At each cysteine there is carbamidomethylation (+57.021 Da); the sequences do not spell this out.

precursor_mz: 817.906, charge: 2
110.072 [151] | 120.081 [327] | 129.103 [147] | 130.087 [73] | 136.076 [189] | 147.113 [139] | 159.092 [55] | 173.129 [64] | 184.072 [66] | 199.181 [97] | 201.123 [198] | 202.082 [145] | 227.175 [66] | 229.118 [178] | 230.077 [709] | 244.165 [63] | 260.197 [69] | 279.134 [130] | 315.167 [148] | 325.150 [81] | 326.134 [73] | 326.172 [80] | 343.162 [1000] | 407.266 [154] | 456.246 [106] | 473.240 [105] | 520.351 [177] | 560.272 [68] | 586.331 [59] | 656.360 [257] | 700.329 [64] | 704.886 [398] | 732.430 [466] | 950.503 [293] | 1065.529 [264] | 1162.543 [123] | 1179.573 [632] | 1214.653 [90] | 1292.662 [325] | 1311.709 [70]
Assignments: immonium F = 120.081; y1-H2O = 129.103; y1-NH3 = 130.087; y1 = 147.113; internal LL-CO = 199.181; internal DL-CO = 201.123; a2 = 202.082; internal LL = 227.175; internal DL = 229.118; b2 = 230.077; y2 = 260.197; a3 = 315.167; b3-H2O = 325.150; b3-NH3 = 326.134; internal PDL = 326.172; b3 = 343.162; y3 = 407.266; b4 = 456.246; internal PDLF = 473.240; y4 = 520.351; y6 = 732.430; y8 = 950.503; y9 = 1065.529; y10-NH3 = 1162.543; y10 = 1179.573; y11 = 1292.662
Top candidate: NDLLNDMSPDLFIK
P(correct): 99%
Other possibilities: none
PTMs: none; Formula: C72H115N17O24S; Calculated mass: 1633.8022 Da; Protein: Histone demethylase JHD2 (JHD2, P47156); Protein positions: 459-472; Precursor neutral mass: 1633.797 Da; Order taken from the database: N1-D2, M7-S8, P9-D10

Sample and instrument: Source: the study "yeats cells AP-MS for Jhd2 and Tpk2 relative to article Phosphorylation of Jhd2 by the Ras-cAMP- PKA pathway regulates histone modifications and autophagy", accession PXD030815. The sample was sourced from Saccharomyces cerevisiae. Sample conditions: material: affinity-purified protein complexes from cell lysate; medium: YPD rich medium; time: grown to OD600 1.0; extract: anti-FLAG or IgG bead affinity purification, on-bead trypsin digest. For digestion, trypsin was used. Precursors were fragmented using HCD; instrument: Q Exactive HF.